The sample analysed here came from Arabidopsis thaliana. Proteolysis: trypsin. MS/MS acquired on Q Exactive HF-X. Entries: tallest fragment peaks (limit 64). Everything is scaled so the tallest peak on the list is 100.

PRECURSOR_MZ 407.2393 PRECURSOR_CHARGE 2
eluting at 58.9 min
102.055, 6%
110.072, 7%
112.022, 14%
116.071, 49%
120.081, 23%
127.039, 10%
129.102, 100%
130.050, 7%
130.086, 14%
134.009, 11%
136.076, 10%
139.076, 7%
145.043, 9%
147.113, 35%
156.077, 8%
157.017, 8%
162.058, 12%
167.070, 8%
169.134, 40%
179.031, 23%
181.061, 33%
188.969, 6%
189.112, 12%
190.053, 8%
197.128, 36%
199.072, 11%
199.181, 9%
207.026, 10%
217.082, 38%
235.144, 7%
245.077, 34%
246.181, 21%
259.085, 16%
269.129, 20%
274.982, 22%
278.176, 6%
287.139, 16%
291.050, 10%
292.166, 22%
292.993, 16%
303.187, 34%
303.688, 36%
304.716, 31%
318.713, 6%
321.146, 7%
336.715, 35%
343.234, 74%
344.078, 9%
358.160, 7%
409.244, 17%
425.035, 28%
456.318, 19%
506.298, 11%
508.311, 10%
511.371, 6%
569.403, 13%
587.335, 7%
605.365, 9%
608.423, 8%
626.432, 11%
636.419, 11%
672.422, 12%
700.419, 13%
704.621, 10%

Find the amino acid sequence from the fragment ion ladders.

For the precursor at m/z 407.2393 in charge state 2+, the neutral mass is 812.464 Da.

y ions read from the C-terminal end; the starting point is water plus a proton (19.018):
y1 147.113: +128.095 = K
y2 246.181: +99.068 = V
y3 343.234: +97.053 = P
y4 456.318: +113.084 = L/I
y5 569.403: +113.085 = L/I
From: last y ion; to: whole peptide (MH+); difference: 244.07 = a gap that may be D + E, or M(+15.99) + P (this step gives no order)

The b series is read from the N-terminus and starts from a proton (1.007):
b2 245.077: +244.070 = a gap that may be D + E, or M(+15.99) + P (this step gives no order)
b3 358.160: +113.083 = L/I

Partial sequence: (244.070 Da)LLPVK. Read L as L or I.

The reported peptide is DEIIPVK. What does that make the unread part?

DE accounts for the 244.070 gap (calc. 244.070).
Peptide mass: 812.464 Da (calculated).

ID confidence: high, 98%
Annotation:
* 102.06 = imm. E
* 129.10 = y1-18
* 130.09 = y1-17
* 147.11 = y1
* 217.08 = a2
* 245.08 = b2
* 246.18 = y2
* 343.23 = y3
* 358.16 = b3
* 456.32 = y4
* 569.40 = y5